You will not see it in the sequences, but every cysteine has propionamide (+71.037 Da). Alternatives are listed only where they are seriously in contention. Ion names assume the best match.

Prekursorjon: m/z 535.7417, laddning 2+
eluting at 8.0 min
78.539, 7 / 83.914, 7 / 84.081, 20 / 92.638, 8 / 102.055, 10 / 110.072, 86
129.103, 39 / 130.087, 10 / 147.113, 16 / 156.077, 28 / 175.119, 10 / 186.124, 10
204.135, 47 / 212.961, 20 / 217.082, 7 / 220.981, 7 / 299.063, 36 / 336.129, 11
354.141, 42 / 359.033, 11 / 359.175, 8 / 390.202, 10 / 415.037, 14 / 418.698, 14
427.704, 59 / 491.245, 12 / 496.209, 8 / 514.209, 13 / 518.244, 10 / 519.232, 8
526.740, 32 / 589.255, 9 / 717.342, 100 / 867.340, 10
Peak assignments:
y1 +K	147.113
y2 +G	204.135
y4 +GE	390.202
y5 +T	491.245
y7 +PE	717.342
y7^2	359.175
y8^2 +H	427.704
b2 +TD	217.082
b3 +H	354.141
y1-H2O	129.103
y1-NH3	130.087
y2-H2O	186.124
y8-H2O^2	418.698
b3-H2O	336.129
p-H2O^2	526.740
imm. K-NH3	84.081
imm. E	102.055
imm. H	110.072
Matches:
1) TDHPETGEGK	confident, 99%
Modified residues: none | Elemental formula: C43H67N13O19 | Calculated mass: 1069.4676 Da | Mass error: +1.1 ppm | From protein: MICOS complex subunit MIC60 (IMMT, F1MXX0) | Observed mass: 1069.469 Da

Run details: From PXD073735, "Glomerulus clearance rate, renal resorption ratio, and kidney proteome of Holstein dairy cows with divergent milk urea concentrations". The analysed material came from Bos taurus. Sample conditions: strain: German Holstein; material: kidney cortex and medulla; medium: total mixed ration, 15% crude protein. Digestion of the proteins employed trypsin. Instrument = Q Exactive HF.